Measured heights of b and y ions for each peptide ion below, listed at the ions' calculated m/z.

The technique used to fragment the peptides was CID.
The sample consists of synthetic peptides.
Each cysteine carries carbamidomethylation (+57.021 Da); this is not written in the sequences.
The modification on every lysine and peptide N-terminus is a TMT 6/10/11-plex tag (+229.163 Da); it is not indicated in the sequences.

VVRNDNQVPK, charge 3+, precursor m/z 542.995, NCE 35
m/z: 188.6415 Int.: 20 y1++ | m/z: 237.1679 Int.: 70 y2++ | m/z: 292.7077 Int.: 50 b3++ | m/z: 329.2386 Int.: 50 b1 | m/z: 349.7292 Int.: 70 b4++ | m/z: 350.7314 Int.: 10 y4++ | m/z: 376.2757 Int.: 270 y1 | m/z: 407.2426 Int.: 729 b5++ | m/z: 407.7528 Int.: 380 y5++ | m/z: 428.3070 Int.: 90 b2
m/z: 464.2641 Int.: 180 b6++ | m/z: 465.2663 Int.: 70 y6++ | m/z: 473.3285 Int.: 999 y2 | m/z: 522.2878 Int.: 180 y7++ | m/z: 528.2934 Int.: 629 b7++ | m/z: 572.3969 Int.: 70 y3 | m/z: 577.8276 Int.: 460 b8++ | m/z: 584.4081 Int.: 30 b3 | m/z: 600.3383 Int.: 20 y8++ | m/z: 626.3540 Int.: 20 b9++
m/z: 649.8726 Int.: 100 y9++ | m/z: 698.4510 Int.: 30 b4 | m/z: 700.4555 Int.: 60 y4 | m/z: 813.4780 Int.: 60 b5 | m/z: 814.4984 Int.: 270 y5 | m/z: 927.5209 Int.: 40 b6 | m/z: 929.5254 Int.: 40 y6 | m/z: 1043.5682 Int.: 10 y7 | m/z: 1055.5795 Int.: 20 b7 | m/z: 1154.6479 Int.: 60 b8

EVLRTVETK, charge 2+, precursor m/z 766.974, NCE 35
m/z: 353.2209 Int.: 11 y4++ | m/z: 359.2128 Int.: 114 b1 | m/z: 364.2368 Int.: 23 b4++ | m/z: 376.2757 Int.: 534 y1 | m/z: 414.7607 Int.: 23 b5++ | m/z: 458.2812 Int.: 170 b2 | m/z: 464.2949 Int.: 23 b6++ | m/z: 477.3234 Int.: 636 y2 | m/z: 481.7953 Int.: 23 y6++ | m/z: 528.8162 Int.: 91 b7++
m/z: 538.3373 Int.: 45 y7++ | m/z: 571.3653 Int.: 216 b3 | m/z: 579.3400 Int.: 148 b8++ | m/z: 587.8715 Int.: 999 y8++ | m/z: 606.3660 Int.: 182 y3 | m/z: 705.4344 Int.: 193 y4 | m/z: 727.4664 Int.: 386 b4 | m/z: 806.4821 Int.: 261 y5 | m/z: 828.5141 Int.: 68 b5 | m/z: 927.5825 Int.: 79 b6
m/z: 962.5832 Int.: 68 y6 | m/z: 1056.6251 Int.: 613 b7 | m/z: 1075.6672 Int.: 57 y7 | m/z: 1157.6727 Int.: 307 b8 | m/z: 1174.7357 Int.: 114 y8

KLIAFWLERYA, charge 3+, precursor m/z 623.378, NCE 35
m/z: 253.1183 Int.: 34 y2 | m/z: 294.2177 Int.: 482 b1++ | m/z: 350.7597 Int.: 844 b2++ | m/z: 407.3018 Int.: 999 b3++ | m/z: 409.2194 Int.: 258 y3 | m/z: 442.8203 Int.: 878 b4++ | m/z: 516.3545 Int.: 982 b5++ | m/z: 528.2691 Int.: 34 y8++ | m/z: 538.2620 Int.: 138 y4 | m/z: 584.8111 Int.: 121 y9++
m/z: 587.4281 Int.: 155 b1 | m/z: 609.3942 Int.: 465 b6++ | m/z: 651.3461 Int.: 310 y5 | m/z: 665.9362 Int.: 586 b7++ | m/z: 700.5121 Int.: 34 b2 | m/z: 730.4575 Int.: 551 b8++ | m/z: 808.5081 Int.: 34 b9++ | m/z: 813.5963 Int.: 34 b3 | m/z: 837.4254 Int.: 327 y6 | m/z: 884.6334 Int.: 34 b4
m/z: 984.4938 Int.: 379 y7 | m/z: 1031.7018 Int.: 69 b5 | m/z: 1055.5309 Int.: 431 y8 | m/z: 1168.6150 Int.: 86 y9 | m/z: 1217.7811 Int.: 17 b6 | m/z: 1281.6990 Int.: 34 y10

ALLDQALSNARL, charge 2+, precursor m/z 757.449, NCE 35
m/z: 288.2030 Int.: 10 y2 | m/z: 301.2073 Int.: 130 b1 | m/z: 359.2401 Int.: 20 y3 | m/z: 414.2914 Int.: 160 b2 | m/z: 473.2831 Int.: 30 y4 | m/z: 527.3754 Int.: 140 b3 | m/z: 560.3151 Int.: 70 y5 | m/z: 607.3486 Int.: 20 y11++ | m/z: 642.4024 Int.: 999 b4 | m/z: 673.3992 Int.: 70 y6
m/z: 691.9013 Int.: 450 b11++ | m/z: 744.4363 Int.: 60 y7 | m/z: 770.4610 Int.: 80 b5 | m/z: 841.4981 Int.: 160 b6 | m/z: 872.4948 Int.: 809 y8 | m/z: 954.5822 Int.: 140 b7 | m/z: 987.5218 Int.: 170 y9 | m/z: 1041.6141 Int.: 80 b8 | m/z: 1100.6058 Int.: 160 y10 | m/z: 1155.6571 Int.: 40 b9
m/z: 1213.6899 Int.: 130 y11 | m/z: 1226.6942 Int.: 30 b10